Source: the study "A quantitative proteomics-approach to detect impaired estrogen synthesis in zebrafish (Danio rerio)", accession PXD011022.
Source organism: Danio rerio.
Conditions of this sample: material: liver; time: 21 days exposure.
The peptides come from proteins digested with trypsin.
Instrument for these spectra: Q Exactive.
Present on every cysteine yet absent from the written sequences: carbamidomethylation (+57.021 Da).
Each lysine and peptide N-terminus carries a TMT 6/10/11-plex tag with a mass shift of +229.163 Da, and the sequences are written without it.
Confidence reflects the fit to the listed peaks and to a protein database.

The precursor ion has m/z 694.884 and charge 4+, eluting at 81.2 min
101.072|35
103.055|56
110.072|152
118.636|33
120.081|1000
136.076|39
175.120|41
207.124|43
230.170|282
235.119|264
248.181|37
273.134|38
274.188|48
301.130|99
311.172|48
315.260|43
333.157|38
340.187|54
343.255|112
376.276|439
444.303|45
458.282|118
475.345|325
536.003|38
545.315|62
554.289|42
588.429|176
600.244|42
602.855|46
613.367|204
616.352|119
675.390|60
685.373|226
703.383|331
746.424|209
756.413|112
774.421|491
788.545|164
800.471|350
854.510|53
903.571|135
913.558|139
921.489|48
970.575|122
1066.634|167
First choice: LDSASAFQGAVISPHYDSLLVK
Confidence in the match: confident, 99%
Other candidates: none
Modified residues: only the fixed ones
Chemical formula: C121[13C]8H204N28[15N]2O37
Intensity explained: 85%
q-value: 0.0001
From protein: Pyruvate carboxylase (pcxa, A0A0R4IFJ4)
Protein's organism: Danio rerio
Assigned peaks:
101.072 → immonium Q
110.072 → immonium H
120.081 → immonium F
136.076 → immonium Y
207.124 → int PH-CO
230.170 → intact tag
235.119 → int PH
273.134 → int HY-CO
301.130 → int HY
315.260 → a1
333.157 → int FQG
343.255 → b1
376.276 → y1
458.282 → b2
475.345 → y2
545.315 → b3
588.429 → y3
600.244 → int PHYDS
616.352 → b4
675.390 → a5
685.373 → b5-H2O
703.383 → b5
746.424 → a6
756.413 → b6-H2O
774.421 → b6
788.545 → y5
800.471 → y12²⁺
903.571 → y6
921.489 → b7
1066.634 → y7